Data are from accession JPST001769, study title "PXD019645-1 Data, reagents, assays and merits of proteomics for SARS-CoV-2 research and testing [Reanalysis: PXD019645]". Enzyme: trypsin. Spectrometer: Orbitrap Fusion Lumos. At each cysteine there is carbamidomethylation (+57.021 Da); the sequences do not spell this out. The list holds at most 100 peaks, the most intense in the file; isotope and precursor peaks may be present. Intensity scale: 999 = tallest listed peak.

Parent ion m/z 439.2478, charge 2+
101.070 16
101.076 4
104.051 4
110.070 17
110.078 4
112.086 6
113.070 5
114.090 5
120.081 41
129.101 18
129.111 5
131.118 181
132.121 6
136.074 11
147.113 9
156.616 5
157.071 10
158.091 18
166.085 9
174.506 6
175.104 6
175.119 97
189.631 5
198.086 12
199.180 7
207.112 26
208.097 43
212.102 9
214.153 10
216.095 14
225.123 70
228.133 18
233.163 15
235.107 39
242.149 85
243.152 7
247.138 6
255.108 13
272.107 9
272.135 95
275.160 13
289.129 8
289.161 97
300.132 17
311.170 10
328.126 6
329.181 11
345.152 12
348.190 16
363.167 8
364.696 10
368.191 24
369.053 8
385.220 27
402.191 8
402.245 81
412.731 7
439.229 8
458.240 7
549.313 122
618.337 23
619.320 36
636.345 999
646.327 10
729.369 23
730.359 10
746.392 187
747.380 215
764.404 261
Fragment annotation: 175.119 is y1 | 289.161 is y2 | 402.245 is y3 | 549.313 is y4 | 275.160 is y4++ | 636.345 is y5 | 764.404 is y6 | 242.149 is b2 | 329.181 is b3 | 158.091 is y1-NH3 | 272.135 is y2-NH3 | 385.220 is y3-NH3 | 618.337 is y5-H2O | 619.320 is y5-NH3 | 746.392 is y6-H2O | 747.380 is y6-NH3 | 225.123 is b2-NH3 | 311.170 is b3-H2O | 458.240 is b4-H2O | 214.153 is a2 | 198.086 is int(QS-H2O) | 207.112 is int(SF-CO) | 216.095 is int(QS) | 228.133 is int(IN) | 235.107 is int(SF) | 345.152 is int(QSF-H2O) | 348.190 is int(SFI) | 363.167 is int(QSF) | 101.070 is imm. Q | 112.086 is imm. R-NH3 | 120.081 is imm. F | 243.152 is b2 M+1
Rank 1: IQSFINR
Probability: 99%
Other candidates: none found
PTMs: none | Calculated monoisotopic mass: 876.4818 Da | Matched intensity: 83% | Order not fixed by the main ion series: none